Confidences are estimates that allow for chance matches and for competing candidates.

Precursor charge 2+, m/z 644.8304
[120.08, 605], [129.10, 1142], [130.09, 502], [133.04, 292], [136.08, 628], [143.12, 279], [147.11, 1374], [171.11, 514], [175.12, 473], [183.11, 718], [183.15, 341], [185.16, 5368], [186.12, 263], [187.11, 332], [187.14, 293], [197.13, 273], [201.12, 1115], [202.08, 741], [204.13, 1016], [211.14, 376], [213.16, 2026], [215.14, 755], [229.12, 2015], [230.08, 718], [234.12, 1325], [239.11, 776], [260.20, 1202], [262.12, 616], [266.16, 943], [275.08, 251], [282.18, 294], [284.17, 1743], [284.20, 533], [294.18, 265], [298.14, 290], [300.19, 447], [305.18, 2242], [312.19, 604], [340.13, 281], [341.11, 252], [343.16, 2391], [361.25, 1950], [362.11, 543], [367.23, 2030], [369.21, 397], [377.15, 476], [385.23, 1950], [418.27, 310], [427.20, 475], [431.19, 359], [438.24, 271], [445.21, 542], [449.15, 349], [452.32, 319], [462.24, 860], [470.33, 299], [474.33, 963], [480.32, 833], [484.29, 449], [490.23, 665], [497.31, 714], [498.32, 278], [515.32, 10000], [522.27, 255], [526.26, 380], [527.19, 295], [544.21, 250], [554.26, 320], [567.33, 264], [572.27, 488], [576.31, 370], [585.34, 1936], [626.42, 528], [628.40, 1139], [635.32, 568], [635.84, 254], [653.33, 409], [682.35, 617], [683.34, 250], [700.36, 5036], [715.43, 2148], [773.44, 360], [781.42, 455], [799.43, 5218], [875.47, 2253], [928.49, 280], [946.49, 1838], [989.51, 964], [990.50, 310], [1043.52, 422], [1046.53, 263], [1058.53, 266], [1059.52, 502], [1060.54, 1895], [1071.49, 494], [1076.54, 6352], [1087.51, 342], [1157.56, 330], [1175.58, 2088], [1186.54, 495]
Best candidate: LDNFVDTVTHK
Confidence: 0.99
Modifications: none; Chemical formula: C57H89N15O19; Precursor error: +0.3 ppm; Bonds covered: 9 of 10
Fragment ions:
m/z 147.11: y1+
m/z 284.17: y2+
m/z 484.29: y4+
m/z 585.34: y5+
m/z 700.36: y6+
m/z 799.43: y7+
m/z 946.49: y8+
m/z 1060.54: y9+
m/z 1175.58: y10+
m/z 229.12: b2+
m/z 343.16: b3+
m/z 490.23: b4+
m/z 129.10: y1-H2O+
m/z 130.09: y1-NH3+
m/z 266.16: y2-H2O+
m/z 567.33: y5-H2O+
m/z 682.35: y6-H2O+
m/z 781.42: y7-H2O+
m/z 928.49: y8-H2O+
m/z 1043.52: y9-NH3+
m/z 1157.56: y10-H2O+
m/z 572.27: b5-NH3+
m/z 201.12: a2+
m/z 462.24: a4+
m/z 377.15: DNF internal
m/z 120.08: imm(F)

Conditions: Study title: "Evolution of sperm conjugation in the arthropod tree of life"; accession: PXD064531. Recorded for this sample: organism: Cuerna striata; material: spermatostyles (pooled from several males); extract: SDS-PAGE gel slice, in-gel tryptic digest; fraction: gel slice 2. Proteolysis was carried out with trypsin. The peptides were measured on Orbitrap Fusion Lumos.